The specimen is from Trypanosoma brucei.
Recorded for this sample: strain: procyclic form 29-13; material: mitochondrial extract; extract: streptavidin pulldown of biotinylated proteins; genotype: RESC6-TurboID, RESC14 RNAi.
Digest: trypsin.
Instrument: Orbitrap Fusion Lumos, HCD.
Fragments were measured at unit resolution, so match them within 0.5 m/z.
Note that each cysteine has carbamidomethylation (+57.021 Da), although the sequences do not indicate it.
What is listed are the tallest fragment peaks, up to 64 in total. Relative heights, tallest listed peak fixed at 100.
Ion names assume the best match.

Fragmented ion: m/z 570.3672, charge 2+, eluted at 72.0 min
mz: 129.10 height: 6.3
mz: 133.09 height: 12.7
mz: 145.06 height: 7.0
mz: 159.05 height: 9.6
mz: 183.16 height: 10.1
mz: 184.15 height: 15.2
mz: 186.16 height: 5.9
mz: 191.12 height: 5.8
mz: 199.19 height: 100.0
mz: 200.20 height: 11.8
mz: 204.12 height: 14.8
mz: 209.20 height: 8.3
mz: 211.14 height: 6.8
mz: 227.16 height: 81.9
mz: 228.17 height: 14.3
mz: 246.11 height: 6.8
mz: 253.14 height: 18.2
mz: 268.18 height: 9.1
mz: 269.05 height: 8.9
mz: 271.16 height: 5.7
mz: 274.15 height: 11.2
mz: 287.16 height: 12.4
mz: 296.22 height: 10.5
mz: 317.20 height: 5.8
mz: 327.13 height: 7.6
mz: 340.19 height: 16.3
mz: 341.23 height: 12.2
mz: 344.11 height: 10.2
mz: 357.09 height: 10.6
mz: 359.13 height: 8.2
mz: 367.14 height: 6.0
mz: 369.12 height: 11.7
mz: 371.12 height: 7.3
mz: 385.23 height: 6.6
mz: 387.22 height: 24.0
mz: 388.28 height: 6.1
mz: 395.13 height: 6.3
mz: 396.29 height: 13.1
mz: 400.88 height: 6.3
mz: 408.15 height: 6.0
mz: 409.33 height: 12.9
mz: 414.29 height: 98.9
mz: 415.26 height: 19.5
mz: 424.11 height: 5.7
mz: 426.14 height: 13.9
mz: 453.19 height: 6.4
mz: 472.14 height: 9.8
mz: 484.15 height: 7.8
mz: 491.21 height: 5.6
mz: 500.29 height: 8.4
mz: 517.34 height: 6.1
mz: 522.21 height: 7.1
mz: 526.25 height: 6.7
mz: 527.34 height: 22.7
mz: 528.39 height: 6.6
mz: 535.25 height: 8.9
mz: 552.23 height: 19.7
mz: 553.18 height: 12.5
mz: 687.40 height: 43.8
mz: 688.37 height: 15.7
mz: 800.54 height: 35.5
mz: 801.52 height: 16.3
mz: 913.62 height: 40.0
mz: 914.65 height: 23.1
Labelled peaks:
* 204.12 = y2 +GK
* 317.20 = y3 +L
* 414.29 = y4 +P
* 527.34 = y5 +L
* 687.40 = y6 +C
* 344.11 = y6^2
* 800.54 = y7 +L
* 400.88 = y7^2
* 913.62 = y8 +L
* 227.16 = b2 +LL
* 340.19 = b3 +L
* 129.10 = y1-18
* 186.16 = y2-18
* 396.29 = y4-18
* 209.20 = b2-18
* 199.19 = a2
* 415.26 = y4 iso1
* 528.39 = y5 iso1
* 688.37 = y6 iso1
* 801.52 = y7 iso1
* 914.65 = y8 iso1
Top hit: LLLLCLPLGK 99%
Mods: only the fixed ones | Chemical formula: C54H98N12O12S | Error: +4.4 ppm | Backbone bonds with an ion: 7 of 9 | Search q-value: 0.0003 | Source protein: Uncharacterized protein (Tb11.01.3300, Q383D1) | Location: 120-129 | Taxon: Trypanosoma brucei | Neutral mass: 1138.720 Da | Order not fixed by the main ion series: G9-K10